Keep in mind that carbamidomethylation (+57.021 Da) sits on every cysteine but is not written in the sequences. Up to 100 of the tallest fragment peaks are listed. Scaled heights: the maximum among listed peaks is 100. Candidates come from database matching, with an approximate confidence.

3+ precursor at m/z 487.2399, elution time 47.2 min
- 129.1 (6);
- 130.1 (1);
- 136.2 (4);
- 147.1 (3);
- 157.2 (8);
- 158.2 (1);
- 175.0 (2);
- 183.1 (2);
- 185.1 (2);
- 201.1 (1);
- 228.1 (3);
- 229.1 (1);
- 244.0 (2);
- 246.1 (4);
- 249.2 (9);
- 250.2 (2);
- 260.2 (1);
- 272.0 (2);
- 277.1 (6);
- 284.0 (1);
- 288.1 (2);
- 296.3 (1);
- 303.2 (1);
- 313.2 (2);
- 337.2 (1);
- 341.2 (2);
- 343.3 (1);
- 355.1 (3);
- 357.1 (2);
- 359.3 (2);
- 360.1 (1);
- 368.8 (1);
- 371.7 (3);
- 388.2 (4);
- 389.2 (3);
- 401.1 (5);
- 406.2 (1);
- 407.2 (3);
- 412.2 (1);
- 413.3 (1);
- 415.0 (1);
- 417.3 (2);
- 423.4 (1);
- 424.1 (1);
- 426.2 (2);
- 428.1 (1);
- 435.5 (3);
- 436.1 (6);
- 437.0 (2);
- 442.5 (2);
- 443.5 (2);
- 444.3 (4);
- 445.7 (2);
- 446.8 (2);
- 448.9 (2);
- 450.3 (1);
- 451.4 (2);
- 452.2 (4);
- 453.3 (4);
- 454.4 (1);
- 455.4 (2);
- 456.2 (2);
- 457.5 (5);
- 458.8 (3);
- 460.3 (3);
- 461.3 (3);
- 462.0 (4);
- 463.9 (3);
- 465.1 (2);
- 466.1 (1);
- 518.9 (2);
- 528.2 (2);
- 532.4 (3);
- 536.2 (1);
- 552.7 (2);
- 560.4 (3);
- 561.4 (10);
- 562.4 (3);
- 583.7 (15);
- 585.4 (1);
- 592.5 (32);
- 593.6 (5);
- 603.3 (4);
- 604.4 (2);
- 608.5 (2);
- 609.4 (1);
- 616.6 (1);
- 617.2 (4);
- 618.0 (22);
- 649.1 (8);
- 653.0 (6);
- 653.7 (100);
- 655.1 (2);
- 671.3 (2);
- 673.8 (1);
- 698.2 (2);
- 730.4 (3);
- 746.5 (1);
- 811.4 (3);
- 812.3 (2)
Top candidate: YLEQLAAEEHEK 99%
Modified residues: none
Molecular formula: C64H98N16O23
Calculated mass: 1458.6991 Da
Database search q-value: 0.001
Protein match: FH1/FH2 domain-containing protein 3 (FHOD3, Q2V2M9)
Location: 485-496
Neutral mass: 1458.698 Da
Fragment ions: y1 at 147.1; a2 at 249.2; b2 at 277.1; y6^2 at 371.7; b3-H2O at 388.2; y7^2 at 407.2; y8^2 at 463.9; y10^2 at 592.5; y11^2 at 649.1

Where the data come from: Origin (species): Homo sapiens. Experimental condition: strain: 38HK (HPV38 E6/E7-transformed keratinocytes); material: nuclear protein extract; extract: tandem affinity purification (IgG then calmodulin). Digested with trypsin. The measurements used LTQ Orbitrap Elite as the mass spectrometer and CID for fragmentation. MS2 resolution: low (0.5 m/z tolerance).